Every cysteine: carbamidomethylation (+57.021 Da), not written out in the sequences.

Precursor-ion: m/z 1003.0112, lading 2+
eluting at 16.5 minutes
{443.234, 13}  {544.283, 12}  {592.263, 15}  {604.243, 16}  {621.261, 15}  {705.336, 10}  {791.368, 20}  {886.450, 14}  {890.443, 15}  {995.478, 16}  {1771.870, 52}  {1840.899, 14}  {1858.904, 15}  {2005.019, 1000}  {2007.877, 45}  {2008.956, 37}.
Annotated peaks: 443.234 y4, 544.283 y5, 592.263 b5, 705.336 b6, 2005.019 precursor
Candidates, best first:
- YLGEEIKGDEITLTPGNR	tentative

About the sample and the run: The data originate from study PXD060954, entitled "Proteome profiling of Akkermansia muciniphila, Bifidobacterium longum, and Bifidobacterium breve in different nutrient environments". The sample was sourced from Akkermansia muciniphila ATCC BAA-835. Sample conditions: strain: ATCC BAA-835; treatment: monoculture; medium: BHI base medium; material: cell pellet; time: 24 h. The protein sample was treated with trypsin for digestion. Spectra from timsTOF Pro.